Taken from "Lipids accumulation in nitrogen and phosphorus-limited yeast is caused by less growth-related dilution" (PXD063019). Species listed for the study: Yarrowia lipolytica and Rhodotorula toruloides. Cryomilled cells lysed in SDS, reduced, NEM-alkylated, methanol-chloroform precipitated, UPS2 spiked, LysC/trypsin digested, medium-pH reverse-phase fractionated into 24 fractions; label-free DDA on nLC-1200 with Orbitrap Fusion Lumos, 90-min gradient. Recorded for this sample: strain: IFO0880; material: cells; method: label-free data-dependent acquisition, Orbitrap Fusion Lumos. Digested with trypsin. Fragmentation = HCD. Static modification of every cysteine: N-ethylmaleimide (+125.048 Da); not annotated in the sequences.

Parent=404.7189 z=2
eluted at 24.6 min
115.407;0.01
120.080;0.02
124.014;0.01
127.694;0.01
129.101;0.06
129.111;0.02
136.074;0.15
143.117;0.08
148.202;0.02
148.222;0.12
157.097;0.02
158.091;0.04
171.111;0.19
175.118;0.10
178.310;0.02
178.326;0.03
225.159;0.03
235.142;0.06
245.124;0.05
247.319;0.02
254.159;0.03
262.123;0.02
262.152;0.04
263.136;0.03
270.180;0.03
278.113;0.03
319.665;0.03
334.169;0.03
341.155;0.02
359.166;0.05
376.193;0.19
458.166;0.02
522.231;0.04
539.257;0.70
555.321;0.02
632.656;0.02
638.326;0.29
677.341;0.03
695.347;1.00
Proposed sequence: LGVYNSR, probability 0.99
Formula: C35H57N11O11
Monoisotopic mass: 807.4239 Da
Observed mass: 807.423 Da
Order not shown by the fragments: none
Annotation:
175.118	y1
262.152	y2
376.193	y3
539.257	y4
638.326	y5
319.665	y5^2
695.347	y6
171.111	b2
270.180	b3
158.091	y1-NH3
245.124	y2-NH3
359.166	y3-NH3
522.231	y4-NH3
677.341	y6-H2O
143.117	a2
129.101	int. GV-CO
157.097	int. GV
235.142	int. VY-CO
263.136	int. VY
278.113	int. YN
136.074	imm. Y